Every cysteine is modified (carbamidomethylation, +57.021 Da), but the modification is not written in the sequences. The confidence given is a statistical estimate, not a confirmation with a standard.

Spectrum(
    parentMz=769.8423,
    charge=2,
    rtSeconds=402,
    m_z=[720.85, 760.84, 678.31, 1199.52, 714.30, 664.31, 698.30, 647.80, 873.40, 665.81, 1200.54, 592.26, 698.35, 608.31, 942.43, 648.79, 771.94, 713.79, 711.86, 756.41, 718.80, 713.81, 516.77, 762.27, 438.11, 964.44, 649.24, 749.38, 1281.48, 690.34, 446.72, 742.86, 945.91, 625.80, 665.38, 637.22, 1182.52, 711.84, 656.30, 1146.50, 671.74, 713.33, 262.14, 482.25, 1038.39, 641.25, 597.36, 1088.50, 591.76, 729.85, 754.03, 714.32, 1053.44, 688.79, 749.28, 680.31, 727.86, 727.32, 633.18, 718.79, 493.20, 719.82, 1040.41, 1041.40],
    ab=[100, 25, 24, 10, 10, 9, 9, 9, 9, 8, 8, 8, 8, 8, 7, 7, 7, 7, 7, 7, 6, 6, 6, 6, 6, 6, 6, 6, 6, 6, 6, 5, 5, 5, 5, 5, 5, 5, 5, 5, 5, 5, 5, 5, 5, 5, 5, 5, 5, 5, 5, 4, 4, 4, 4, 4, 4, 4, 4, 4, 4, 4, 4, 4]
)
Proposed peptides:
- IKQES(ph)EHTLMDK (confidence 70%)
- IKQESEHT(ph)LMDK (confidence 20%)
Measured neutral mass: 1537.670 Da
Marked peaks, taking the likeliest candidate:
262.14 y2
482.25 b4-NH3
647.80 b11-H3PO4²⁺
664.31 y11-H3PO4²⁺
720.85 parent-H3PO4²⁺
760.84 parent-H2O²⁺
873.40 y7
942.43 y8-H3PO4
1040.41 y8
1041.40 y8 iso1
1146.50 b9
1199.52 y10-H3PO4

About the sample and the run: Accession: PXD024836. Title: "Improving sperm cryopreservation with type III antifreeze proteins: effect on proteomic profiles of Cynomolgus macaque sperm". Conditions of this sample: organism: Macaca fascicularis; material: sperm. Proteins were proteolysed with trypsin. Acquisition instrument: timsTOF Pro.